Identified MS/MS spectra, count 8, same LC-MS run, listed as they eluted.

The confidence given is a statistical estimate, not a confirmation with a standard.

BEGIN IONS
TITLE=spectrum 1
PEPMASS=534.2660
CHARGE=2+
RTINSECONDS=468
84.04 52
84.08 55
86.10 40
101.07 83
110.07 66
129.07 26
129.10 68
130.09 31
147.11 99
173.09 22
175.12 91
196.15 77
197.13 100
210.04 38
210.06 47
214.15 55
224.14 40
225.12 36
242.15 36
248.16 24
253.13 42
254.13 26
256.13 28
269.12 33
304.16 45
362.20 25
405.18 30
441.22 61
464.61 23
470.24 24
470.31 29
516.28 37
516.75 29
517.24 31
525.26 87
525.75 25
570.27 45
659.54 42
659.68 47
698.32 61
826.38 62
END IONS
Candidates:
#1 QLQQEHER - high, 99%
Elemental formula: C43H70N16O16
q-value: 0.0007
Protein match: Uncharacterized protein (CELE_ZK154.4, Q94313)
Species: Caenorhabditis elegans
Observed mass: 1066.517 Da
Ions assigned:
y1: 175.12
parent-H2O++: 525.26
a1: 101.07
imm H: 110.07
y6: 826.38
y5: 698.32
y3: 441.22
a2: 214.15
imm E-H2O: 84.04
y2: 304.16
y4: 570.27
imm L/I: 86.10
b2-H2O: 224.14
b2-NH3: 225.12
b2: 242.15
y6-NH3++: 405.18
parent-NH3++: 525.75
y7++: 470.24

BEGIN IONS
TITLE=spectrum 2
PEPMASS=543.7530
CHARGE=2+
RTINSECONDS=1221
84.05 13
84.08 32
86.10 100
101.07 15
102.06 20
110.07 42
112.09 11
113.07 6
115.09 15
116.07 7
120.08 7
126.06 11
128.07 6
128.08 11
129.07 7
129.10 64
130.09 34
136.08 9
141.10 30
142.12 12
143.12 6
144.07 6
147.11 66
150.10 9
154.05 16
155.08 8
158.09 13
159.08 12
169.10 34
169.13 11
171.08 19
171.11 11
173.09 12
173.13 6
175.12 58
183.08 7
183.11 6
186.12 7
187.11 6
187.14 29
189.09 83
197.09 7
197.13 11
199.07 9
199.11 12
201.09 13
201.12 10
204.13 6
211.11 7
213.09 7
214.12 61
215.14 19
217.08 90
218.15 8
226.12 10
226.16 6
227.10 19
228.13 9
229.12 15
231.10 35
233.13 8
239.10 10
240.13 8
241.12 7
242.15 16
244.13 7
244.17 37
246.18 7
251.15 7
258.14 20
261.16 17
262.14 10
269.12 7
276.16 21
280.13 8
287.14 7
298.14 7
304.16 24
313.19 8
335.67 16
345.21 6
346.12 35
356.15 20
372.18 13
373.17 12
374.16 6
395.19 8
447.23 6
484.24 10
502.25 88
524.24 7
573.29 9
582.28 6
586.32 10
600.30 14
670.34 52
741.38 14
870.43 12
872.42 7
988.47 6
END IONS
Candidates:
#1 SEEAPAPEEK - high, 99%
Elemental formula: C45H71N11O20
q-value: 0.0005
Protein match: AT hook Transcription Factor family (attf-2, O17406)
Species: Caenorhabditis elegans
Observed mass: 1085.491 Da
Ions assigned:
b2: 217.08
y4: 502.25
a2: 189.09
y1: 147.11
y1-H2O: 129.10
y6: 670.34
b3: 346.12
y1-NH3: 130.09
imm K-NH3: 84.08
y2: 276.16
int PEE: 356.15
y2-H2O: 258.14
imm E: 102.06
y6++: 335.67
y7: 741.38
imm E-H2O: 84.05
y4-H2O: 484.24
b2-H2O: 199.07
y5: 573.29
int APA: 240.13
int PAPE: 395.19
int EAP-H2O: 280.13
int PAPEE: 524.24
int EAP: 298.14

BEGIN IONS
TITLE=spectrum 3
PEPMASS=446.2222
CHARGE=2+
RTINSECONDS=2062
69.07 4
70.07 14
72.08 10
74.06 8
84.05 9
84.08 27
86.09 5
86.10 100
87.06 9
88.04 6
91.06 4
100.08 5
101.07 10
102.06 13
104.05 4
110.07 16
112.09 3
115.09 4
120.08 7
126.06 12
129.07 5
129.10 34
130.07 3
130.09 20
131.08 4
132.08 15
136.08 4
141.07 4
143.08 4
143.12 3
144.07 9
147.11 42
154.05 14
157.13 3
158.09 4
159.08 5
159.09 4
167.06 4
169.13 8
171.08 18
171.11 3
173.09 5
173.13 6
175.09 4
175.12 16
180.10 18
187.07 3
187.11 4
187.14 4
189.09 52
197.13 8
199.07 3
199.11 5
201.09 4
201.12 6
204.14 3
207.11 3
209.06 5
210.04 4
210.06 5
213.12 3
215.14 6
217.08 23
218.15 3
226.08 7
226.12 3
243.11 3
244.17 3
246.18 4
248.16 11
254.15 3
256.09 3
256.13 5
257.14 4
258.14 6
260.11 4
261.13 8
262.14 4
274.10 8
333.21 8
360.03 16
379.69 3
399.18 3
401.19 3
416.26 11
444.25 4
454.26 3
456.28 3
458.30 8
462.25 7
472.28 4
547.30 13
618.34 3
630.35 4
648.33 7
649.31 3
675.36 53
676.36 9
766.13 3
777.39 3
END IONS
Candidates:
#1 SEGAMQLR - high, 99%
Elemental formula: C35H62N12O13S
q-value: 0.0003
Protein match: Stomatin-1 (sto-1, Q19200)
Species: Caenorhabditis elegans
Observed mass: 890.430 Da
Ions assigned:
imm L/I: 86.10
y6: 675.36
a2: 189.09
b2: 217.08
y1: 175.12
y4: 547.30
imm E: 102.06
y3: 416.26
imm Q: 101.07
imm E-H2O: 84.05
b3: 274.10
int GAM: 260.11
y1-NH3: 158.09
imm M: 104.05
imm R-NH3: 112.09
b2-H2O: 199.07
y5: 618.34
b3-H2O: 256.09

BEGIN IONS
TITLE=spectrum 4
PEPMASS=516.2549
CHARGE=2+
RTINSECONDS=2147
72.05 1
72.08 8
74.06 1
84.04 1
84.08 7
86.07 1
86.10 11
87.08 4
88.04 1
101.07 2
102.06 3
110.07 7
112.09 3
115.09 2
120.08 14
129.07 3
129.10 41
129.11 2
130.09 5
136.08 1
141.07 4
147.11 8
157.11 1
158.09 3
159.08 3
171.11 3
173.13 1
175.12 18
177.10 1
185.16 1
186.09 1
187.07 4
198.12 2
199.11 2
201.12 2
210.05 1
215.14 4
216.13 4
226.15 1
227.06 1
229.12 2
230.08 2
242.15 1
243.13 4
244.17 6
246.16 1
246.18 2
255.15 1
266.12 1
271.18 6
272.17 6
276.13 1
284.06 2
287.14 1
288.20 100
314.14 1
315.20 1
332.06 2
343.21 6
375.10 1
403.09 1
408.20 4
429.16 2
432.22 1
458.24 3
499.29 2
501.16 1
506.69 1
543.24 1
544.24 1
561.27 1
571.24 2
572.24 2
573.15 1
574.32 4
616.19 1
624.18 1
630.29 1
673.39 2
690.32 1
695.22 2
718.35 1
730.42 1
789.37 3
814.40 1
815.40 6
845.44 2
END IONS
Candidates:
#1 LEVEEGEAR - high, 99%
Elemental formula: C42H70N12O18
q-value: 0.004
Protein match: Coiled-coil domain-containing protein (CELE_Y73E7A.1, Q9GUM1)
Species: Caenorhabditis elegans
Observed mass: 1030.495 Da
Ions assigned:
y1: 175.12
imm L/I: 86.10
imm V: 72.08
a2: 215.14
b2: 243.13
imm R-NH3: 112.09
y7: 789.37
imm E: 102.06
y1-NH3: 158.09
imm R: 129.11
imm E-H2O: 84.04
y6: 690.32
y2: 246.16
y4: 432.22
y5-NH3: 544.24
y5: 561.27
y5-H2O: 543.24
y1-H2O: 157.11

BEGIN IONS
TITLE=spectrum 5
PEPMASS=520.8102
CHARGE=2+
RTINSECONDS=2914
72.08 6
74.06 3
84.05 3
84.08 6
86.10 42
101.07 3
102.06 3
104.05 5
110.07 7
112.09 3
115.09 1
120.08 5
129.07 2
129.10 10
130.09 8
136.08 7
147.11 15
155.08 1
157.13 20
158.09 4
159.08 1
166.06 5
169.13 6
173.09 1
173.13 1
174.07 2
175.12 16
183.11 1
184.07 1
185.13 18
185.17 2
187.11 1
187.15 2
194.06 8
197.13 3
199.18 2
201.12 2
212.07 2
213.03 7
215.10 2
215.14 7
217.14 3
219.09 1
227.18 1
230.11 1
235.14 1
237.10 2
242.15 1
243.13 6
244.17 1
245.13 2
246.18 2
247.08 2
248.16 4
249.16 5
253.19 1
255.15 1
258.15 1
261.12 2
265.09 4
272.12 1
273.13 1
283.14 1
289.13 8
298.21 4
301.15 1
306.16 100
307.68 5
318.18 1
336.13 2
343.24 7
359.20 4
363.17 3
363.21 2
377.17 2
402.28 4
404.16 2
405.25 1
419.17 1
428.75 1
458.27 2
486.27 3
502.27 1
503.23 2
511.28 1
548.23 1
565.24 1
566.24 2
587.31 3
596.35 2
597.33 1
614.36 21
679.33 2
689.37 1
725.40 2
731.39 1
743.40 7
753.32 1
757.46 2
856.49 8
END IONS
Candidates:
#1 ALLEPDRVK - fairly high, 95%
Elemental formula: C46H81N13O14
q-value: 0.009
Protein match: Glucosidase 2 subunit beta (CELE_ZK1307.8, G5EC87)
Species: Caenorhabditis elegans
Observed mass: 1039.606 Da
Ions assigned:
imm L/I: 86.10
y5: 614.36
a2: 157.13
b2: 185.13
y1: 147.11
y1-H2O: 129.10
y7: 856.49
y1-NH3: 130.09
y6: 743.40
imm V: 72.08
imm K-NH3: 84.08
y5++: 307.68
y3: 402.28
b3: 298.21
imm E: 102.06
imm E-H2O: 84.05
imm R-NH3: 112.09
y6-H2O: 725.40
y6-H2O++: 363.21
y2: 246.18
y5-H2O: 596.35
y7++: 428.75
y5-NH3: 597.33

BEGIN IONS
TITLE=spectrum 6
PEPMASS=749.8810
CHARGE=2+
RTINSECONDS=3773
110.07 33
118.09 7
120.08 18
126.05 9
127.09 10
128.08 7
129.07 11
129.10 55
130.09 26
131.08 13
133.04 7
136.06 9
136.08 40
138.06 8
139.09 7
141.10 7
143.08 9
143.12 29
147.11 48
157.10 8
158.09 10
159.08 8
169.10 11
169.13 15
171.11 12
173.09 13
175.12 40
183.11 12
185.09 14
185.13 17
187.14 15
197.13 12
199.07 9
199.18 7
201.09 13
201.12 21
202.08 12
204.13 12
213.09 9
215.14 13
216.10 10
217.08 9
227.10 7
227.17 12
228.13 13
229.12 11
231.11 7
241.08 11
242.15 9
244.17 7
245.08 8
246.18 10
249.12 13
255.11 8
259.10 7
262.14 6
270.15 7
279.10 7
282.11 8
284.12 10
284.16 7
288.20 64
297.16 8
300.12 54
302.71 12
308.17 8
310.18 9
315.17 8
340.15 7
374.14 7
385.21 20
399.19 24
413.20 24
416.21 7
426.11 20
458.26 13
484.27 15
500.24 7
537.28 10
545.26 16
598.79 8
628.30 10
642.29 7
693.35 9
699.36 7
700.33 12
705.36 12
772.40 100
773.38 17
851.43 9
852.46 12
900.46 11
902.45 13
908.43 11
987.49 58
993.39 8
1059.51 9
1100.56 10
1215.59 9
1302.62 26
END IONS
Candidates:
#1 VPSDISQPQSGDLR - high, 99%
Elemental formula: C62H103N19O24
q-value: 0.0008
Observed mass: 1497.747 Da
Ions assigned:
y7: 772.40
y2: 288.20
y9: 987.49
int PSD: 300.12
y1: 175.12
y12: 1302.62
b4: 399.19
int PSDI: 413.20
a2: 169.13
b2: 197.13
y13++: 700.33
y8: 900.46
y1-NH3: 158.09
y10: 1100.56
y11: 1215.59
int PSD-H2O: 282.11
b3: 284.16

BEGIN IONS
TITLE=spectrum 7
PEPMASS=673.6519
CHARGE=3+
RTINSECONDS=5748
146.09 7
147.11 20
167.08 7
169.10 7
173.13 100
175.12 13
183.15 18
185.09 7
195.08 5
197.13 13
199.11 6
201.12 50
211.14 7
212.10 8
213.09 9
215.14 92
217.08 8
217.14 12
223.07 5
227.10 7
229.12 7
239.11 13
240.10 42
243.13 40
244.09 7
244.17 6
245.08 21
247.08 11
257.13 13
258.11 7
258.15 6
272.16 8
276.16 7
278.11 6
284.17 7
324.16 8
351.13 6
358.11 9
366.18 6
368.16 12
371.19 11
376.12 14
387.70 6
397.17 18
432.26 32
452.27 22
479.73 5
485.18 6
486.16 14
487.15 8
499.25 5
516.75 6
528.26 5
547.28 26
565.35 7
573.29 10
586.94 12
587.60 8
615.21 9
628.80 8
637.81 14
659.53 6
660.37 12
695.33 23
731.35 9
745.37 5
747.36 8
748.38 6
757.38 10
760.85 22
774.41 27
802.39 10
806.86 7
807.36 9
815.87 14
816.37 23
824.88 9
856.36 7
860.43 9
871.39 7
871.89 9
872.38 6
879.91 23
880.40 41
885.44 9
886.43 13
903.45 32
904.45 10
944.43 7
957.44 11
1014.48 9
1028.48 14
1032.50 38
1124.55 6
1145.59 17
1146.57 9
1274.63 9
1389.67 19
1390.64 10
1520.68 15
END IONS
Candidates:
#1 LEQQMDELEENIDREK - high, 99%
Elemental formula: C82H135N23O34S
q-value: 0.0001
Protein match: Myosin-3 (myo-3, P12844)
Species: Caenorhabditis elegans
Observed mass: 2017.934 Da
Ions assigned:
a2: 215.14
int ID-CO: 201.12
int EQ-H2O: 240.10
y14-NH3++: 880.40
b2: 243.13
y8: 1032.50
y7: 903.45
y3: 432.26
y6: 774.41
y4: 547.28
y11++: 695.33
y14-H2O++: 879.91
y13-NH3++: 816.37
y12++: 760.85
int DE: 245.08
y1: 147.11
y11: 1389.67
y9: 1145.59
y12: 1520.68
y13-H2O++: 815.87
int MDE: 376.12
y10++: 637.81
int QQ: 257.13
y7-NH3: 886.43
y5: 660.37
int MD: 247.08
b3: 371.19
y9++: 573.29
y6-NH3: 757.38
int MDE-H2O: 358.11
y10: 1274.63
y7-H2O: 885.44
y8-H2O: 1014.48
y13++: 824.88
int DE-CO: 217.08
y10-H2O++: 628.80
y2: 276.16
int EQ: 258.11
int ID: 229.12
b7-H2O: 856.36
y15-H2O++: 944.43
int EN: 244.09
y8++: 516.75
b14++: 872.38
y2-H2O: 258.15
y6++: 387.70
b4: 499.25

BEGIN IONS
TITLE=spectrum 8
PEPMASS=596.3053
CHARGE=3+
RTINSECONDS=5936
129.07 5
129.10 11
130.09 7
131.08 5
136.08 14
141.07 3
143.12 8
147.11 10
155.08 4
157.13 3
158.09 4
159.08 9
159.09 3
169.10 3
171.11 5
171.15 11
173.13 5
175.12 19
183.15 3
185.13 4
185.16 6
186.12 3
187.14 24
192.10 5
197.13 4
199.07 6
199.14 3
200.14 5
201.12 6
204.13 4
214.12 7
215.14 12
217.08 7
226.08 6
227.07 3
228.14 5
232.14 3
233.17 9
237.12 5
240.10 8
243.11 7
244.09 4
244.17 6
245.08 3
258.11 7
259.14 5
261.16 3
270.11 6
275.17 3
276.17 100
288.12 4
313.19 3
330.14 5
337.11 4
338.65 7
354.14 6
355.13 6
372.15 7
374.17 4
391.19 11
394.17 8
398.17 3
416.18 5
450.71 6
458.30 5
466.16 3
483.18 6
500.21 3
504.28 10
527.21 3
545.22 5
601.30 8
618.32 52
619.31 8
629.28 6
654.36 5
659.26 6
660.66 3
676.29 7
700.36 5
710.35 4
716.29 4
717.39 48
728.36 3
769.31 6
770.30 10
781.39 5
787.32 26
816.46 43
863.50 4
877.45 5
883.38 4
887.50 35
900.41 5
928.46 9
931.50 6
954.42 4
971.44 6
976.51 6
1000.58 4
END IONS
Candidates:
#1 ASEQENQLAVVNLDTR - high, 99%
Elemental formula: C73H123N23O29
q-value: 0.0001
Protein match: Aspartate--tRNA ligase, cytoplasmic (dars-1, Q03577)
Species: Caenorhabditis elegans
Observed mass: 1785.894 Da
Ions assigned:
y2: 276.17
y5: 618.32
y6: 717.39
y7: 816.46
y8: 887.50
b7: 787.32
y1: 175.12
y3: 391.19
int VV-CO: 171.15
b7-NH3: 770.30
y4: 504.28
b2: 159.08
y5-NH3: 601.30
int AV-CO: 143.12
int EQ-H2O: 240.10
int EQ: 258.11
int QEN: 372.15
int VN: 214.12
int SE: 217.08
int NQ: 243.11
int QEN-H2O: 354.14
b9: 971.44
int EN-H2O: 226.08
b6: 659.26
b3-H2O: 270.11
int SE-H2O: 199.07
b7-H2O: 769.31
b8: 900.41
a2: 131.08
int AV: 171.11
y6-NH3: 700.36
b5: 545.22
b4: 416.18
int NL: 228.14
y2-NH3: 259.14
int NL-CO: 200.14
b9-NH3: 954.42
int LA: 185.13
b8-NH3: 883.38
y3-NH3: 374.17
y9: 1000.58
b3: 288.12
y1-NH3: 158.09
int EN: 244.09
int QLA: 313.19
int LA-CO: 157.13
int VV: 199.14
b4-H2O: 398.17
int VN-CO: 186.12
b2-H2O: 141.07
b5-H2O: 527.21
int QENQ: 500.21

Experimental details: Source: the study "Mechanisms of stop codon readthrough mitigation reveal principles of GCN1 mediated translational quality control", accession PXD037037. The study covers Caenorhabditis elegans and Homo sapiens. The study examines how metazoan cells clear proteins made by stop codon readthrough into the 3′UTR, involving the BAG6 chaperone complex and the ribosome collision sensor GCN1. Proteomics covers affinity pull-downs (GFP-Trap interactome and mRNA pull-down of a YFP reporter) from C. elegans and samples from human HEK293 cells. Enzyme: trypsin. Acquisition: HCD on Q Exactive HF.